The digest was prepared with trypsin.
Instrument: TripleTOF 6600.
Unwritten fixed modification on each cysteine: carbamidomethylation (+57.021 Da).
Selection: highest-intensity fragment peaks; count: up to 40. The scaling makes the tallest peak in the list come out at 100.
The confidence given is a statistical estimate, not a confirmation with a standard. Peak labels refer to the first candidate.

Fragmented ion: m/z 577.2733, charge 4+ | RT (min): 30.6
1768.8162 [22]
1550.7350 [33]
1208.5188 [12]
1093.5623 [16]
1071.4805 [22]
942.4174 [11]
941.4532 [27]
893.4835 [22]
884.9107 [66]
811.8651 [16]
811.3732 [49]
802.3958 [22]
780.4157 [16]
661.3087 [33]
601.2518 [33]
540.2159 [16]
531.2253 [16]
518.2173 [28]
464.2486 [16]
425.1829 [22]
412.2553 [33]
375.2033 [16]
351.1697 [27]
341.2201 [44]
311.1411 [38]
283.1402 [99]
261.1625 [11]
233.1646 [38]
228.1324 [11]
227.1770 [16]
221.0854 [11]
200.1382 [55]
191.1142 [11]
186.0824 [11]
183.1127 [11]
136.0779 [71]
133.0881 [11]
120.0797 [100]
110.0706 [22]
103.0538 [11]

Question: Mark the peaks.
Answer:
  601.25 y4
  942.42 y7
  1071.48 y8
  1208.52 y9
  661.31 y10(2+)
  1550.74 y12
  811.37 y13(2+)
  1768.82 y14
  884.91 y14(2+)
  941.45 y15(2+)
  311.14 b2
  425.18 b3
  283.14 a2
  200.14 int NL-CO
  228.13 int NL
  375.20 int NLF
  110.07 imm. H
  120.08 imm. F
  136.08 imm. Y

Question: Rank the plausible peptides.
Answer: {"FYNLFATQLHEVQNHCER": 0.99}

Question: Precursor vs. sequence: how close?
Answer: Using the theoretical m/z of 577.2747, one obtains an error of -2.5 ppm.